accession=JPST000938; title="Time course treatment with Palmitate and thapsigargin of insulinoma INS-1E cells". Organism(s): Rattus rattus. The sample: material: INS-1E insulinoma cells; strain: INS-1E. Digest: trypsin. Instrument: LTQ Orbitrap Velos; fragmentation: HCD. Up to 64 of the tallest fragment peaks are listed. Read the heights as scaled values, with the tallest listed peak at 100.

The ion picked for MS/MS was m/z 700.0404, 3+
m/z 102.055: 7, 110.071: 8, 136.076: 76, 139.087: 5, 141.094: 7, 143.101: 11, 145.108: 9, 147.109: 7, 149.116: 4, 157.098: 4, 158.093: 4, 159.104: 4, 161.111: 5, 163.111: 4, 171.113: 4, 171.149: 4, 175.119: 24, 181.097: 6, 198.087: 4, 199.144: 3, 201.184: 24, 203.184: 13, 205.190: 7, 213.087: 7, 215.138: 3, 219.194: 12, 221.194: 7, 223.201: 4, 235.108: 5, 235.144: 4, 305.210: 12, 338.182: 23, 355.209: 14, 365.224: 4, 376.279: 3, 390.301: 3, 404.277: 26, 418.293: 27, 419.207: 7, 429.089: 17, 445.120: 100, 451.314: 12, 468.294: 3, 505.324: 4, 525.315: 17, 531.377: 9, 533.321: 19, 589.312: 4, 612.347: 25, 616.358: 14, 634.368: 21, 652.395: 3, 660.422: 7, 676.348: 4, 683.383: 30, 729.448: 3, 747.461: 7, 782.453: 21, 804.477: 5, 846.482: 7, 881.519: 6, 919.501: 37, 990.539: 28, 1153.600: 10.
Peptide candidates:
1. (itraq8)-VETIGDAYVVASGLPM(ox)R	very high
Chemical formula: C85[13C]7H152N23[15N]O29S
Theoretical neutral mass: 2097.1083 Da
Bond coverage: 12 of 16
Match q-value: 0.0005
Protein match: Guanylyl cyclase C (Gucy2c, P23897)
Location: 867-883
Measured neutral mass: 2097.099 Da
Ion assignments:
m/z 102.055: 7 <E immonium>, 110.071: 8 <n/a>, 136.076: 76 <Y immonium>, 139.087: 5 <n/a>, 141.094: 7 <n/a>, 143.101: 11 <n/a>, 145.108: 9 <n/a>, 147.109: 7 <n/a>, 149.116: 4 <n/a>, 157.098: 4 <n/a>, 158.093: 4 <y_1-NH3>, 159.104: 4 <n/a>, 161.111: 5 <n/a>, 163.111: 4 <n/a>, 171.113: 4 <n/a>, 171.149: 4 <n/a>, 175.119: 24 <y_1>, 181.097: 6 <n/a>, 198.087: 4 <n/a>, 199.144: 3 <n/a>, 201.184: 24 <n/a>, 203.184: 13 <n/a>, 205.190: 7 <n/a>, 213.087: 7 <n/a>, 215.138: 3 <n/a>, 219.194: 12 <n/a>, 221.194: 7 <n/a>, 223.201: 4 <n/a>, 235.108: 5 <n/a>, 235.144: 4 <n/a>, 305.210: 12 <cleaved tag>, 338.182: 23 <n/a>, 355.209: 14 <y_3-CH4SO>, 365.224: 4 <n/a>, 376.279: 3 <a_1>, 390.301: 3 <n/a>, 404.277: 26 <b_1>, 418.293: 27 <n/a>, 419.207: 7 <y_3>, 429.089: 17 <n/a>, 445.120: 100 <n/a>, 451.314: 12 <n/a>, 468.294: 3 <y_4-CH4SO>, 505.324: 4 <a_2>, 525.315: 17 <y_5-CH4SO>, 531.377: 9 <n/a>, 533.321: 19 <b_2>, 589.312: 4 <y_5>, 612.347: 25 <y_6-CH4SO>, 616.358: 14 <b_3-H2O>, 634.368: 21 <b_3>, 652.395: 3 <n/a>, 660.422: 7 <n/a>, 676.348: 4 <y_6>, 683.383: 30 <y_7-CH4SO>, 729.448: 3 <b_4-H2O>, 747.461: 7 <b_4>, 782.453: 21 <y_8-CH4SO>, 804.477: 5 <b_5>, 846.482: 7 <n/a>, 881.519: 6 <y_9-CH4SO>, 919.501: 37 <b_6>, 990.539: 28 <b_7>, 1153.600: 10 <b_8>.